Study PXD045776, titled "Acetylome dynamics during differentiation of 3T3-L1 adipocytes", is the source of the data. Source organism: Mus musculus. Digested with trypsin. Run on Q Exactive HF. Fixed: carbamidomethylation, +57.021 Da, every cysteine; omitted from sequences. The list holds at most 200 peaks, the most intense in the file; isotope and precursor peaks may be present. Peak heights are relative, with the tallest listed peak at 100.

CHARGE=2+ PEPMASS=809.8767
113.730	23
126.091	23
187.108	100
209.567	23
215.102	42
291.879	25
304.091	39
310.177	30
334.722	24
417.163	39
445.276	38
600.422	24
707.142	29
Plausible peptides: {"DVSDIEDDK[Acetyl]DGIQK": 0.60}
Labelled peaks:
126.091,imm. K(ac)-NH3
187.108,a2
215.102,b2
417.163,b4
445.276,y4